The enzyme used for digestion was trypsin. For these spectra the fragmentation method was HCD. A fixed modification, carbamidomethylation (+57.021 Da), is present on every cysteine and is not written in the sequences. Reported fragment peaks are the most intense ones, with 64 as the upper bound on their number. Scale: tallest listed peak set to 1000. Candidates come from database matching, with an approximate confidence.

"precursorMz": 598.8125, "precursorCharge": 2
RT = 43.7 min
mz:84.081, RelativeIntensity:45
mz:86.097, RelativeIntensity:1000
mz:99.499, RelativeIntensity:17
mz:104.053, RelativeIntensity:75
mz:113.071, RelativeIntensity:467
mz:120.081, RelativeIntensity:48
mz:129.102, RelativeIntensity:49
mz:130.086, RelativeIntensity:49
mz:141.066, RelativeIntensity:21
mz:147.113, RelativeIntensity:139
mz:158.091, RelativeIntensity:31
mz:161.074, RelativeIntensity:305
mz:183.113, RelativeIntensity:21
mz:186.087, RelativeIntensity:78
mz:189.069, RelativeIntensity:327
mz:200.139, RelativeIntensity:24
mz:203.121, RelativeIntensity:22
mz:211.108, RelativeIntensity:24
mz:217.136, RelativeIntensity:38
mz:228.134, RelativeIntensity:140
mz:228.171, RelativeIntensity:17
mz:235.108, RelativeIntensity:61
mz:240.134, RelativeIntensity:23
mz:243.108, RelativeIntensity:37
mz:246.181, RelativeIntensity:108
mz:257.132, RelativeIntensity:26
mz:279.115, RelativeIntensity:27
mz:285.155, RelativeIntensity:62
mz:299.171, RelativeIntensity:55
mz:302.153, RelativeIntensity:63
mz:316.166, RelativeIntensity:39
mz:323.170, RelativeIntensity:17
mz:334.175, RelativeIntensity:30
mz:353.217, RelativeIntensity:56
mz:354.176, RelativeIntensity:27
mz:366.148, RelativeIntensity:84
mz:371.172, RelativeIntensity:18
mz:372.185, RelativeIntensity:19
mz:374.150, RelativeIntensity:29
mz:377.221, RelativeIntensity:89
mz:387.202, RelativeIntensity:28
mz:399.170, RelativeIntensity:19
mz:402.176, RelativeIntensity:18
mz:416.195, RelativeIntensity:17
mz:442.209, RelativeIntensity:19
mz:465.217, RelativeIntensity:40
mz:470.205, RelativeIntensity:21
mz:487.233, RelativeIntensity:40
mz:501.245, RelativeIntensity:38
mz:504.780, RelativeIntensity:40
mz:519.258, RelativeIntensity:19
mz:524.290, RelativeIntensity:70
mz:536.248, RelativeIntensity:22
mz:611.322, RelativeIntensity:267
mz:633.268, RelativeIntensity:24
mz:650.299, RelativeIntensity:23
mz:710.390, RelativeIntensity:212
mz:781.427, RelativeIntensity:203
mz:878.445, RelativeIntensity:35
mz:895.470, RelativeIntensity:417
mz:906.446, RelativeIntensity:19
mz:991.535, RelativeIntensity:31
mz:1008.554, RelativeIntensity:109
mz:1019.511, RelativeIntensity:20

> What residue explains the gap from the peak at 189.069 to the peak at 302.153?
A residue mass of 113.084, that of leucine or isoleucine (L/I), matches the observed gap of 113.084.

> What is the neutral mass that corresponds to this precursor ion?
Neutral mass: 1195.610 Da; formula: (m/z − 1.00728) × 2.

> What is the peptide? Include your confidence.
GMINAVSFMVK
Posterior probability: 99%
Runners-up: -

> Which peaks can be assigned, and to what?
84.08 immonium K-NH3
86.10 immonium L/I
104.05 immonium M
120.08 immonium F
129.10 y1-H2O
130.09 y1-NH3
147.11 y1
158.09 NA-CO internal
161.07 a2
186.09 NA internal
189.07 b2
200.14 IN-CO internal
228.13 IN internal
228.17 y2-H2O
235.11 SF internal
246.18 y2
279.12 FM internal
285.16 NAV internal
299.17 INA internal
302.15 b3
316.17 VSF-H2O internal
334.18 VSF internal
366.15 SFM internal
372.19 NAVS internal
377.22 y3
399.17 b4-NH3
416.20 b4
465.22 VSFM internal
470.21 b5-NH3
487.23 b5
504.78 y9^2
524.29 y4
611.32 y5
710.39 y6
781.43 y7
878.45 y8-NH3
895.47 y8
991.54 y9-NH3
1008.55 y9

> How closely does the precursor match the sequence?
Theoretical m/z 598.8119; mass error +0.9 ppm.

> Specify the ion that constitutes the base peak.
The peak at m/z 86.097 is the ion immonium L/I, which here means the immonium ion of leucine or isoleucine.